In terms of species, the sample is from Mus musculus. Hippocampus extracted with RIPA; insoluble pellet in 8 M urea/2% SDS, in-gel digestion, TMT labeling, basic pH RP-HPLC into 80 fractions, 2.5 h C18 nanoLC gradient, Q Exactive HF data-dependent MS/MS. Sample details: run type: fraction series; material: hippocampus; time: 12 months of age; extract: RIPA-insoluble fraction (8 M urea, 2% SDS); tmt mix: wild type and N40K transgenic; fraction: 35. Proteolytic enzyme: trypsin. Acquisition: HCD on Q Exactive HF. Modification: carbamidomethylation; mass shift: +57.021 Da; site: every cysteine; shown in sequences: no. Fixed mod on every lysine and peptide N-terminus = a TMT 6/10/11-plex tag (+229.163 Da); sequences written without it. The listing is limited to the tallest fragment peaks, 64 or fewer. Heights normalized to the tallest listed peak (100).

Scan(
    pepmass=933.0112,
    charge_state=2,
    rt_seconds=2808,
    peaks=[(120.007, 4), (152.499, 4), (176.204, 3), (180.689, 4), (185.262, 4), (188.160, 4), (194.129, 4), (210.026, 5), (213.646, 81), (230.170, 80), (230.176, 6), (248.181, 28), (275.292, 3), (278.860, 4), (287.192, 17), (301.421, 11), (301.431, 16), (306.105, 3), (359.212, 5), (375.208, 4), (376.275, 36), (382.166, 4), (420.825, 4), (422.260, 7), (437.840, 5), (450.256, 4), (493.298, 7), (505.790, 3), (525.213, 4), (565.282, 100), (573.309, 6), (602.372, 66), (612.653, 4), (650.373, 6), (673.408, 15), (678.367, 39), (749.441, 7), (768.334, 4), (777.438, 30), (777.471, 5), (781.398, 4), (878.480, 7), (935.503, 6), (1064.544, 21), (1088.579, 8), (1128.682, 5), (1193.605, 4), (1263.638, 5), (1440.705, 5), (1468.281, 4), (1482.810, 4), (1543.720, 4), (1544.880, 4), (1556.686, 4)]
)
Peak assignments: y1 376.275; y3 602.372; y4 673.408; y8 1088.579; b1 287.192; b2 450.256; b3 565.282; b4 678.367; b5 777.438; b6 878.480; b7 935.503; b8 1064.544; b10 1263.638; y12-NH3^2+ 781.398; a2 422.260; a4 650.373; a5 749.441; tag ion 230.170
Best match: GYDLVTGEQAPEK
Reliability: 99%
Close rivals: none in contention
Monoisotopic mass: 1863.9984 Da | Share of listed intensity explained: 63% | Cleavages seen: 11 of 12 | Measured neutral mass: 1864.008 Da | Residues the ladder does not order: P11-E12